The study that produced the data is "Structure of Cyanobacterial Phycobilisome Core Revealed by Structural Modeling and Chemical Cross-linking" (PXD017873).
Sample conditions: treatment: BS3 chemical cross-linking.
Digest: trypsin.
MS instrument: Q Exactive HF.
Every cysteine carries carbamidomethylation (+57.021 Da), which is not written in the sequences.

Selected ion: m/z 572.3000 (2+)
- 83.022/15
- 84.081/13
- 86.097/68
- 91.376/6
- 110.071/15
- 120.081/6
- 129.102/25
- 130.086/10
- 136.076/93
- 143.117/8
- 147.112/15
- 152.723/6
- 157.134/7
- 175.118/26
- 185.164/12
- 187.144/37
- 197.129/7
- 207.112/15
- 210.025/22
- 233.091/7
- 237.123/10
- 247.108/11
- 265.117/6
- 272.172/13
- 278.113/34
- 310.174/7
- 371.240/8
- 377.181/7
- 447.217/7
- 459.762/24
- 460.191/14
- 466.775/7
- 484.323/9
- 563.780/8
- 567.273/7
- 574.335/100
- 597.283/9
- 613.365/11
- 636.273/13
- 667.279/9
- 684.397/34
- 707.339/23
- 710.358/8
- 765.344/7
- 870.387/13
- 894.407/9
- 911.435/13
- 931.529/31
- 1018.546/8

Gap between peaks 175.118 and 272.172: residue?
They sit 97.054 apart, and that matches proline (P) (residue mass 97.053).

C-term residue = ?
R, that is, arginine.

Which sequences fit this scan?
* [Gln->pyro-Glu]-QNPHAEIVPR (confidence 0.99)

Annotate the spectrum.
175.118 = y1; 272.172 = y2; 371.240 = y3; 484.323 = y4; 613.365 = y5; 684.397 = y6; 459.762 = y8²⁺; 460.191 = b4; 563.780 = precursor-NH3²⁺; 86.097 = immonium L/I; 110.071 = immonium H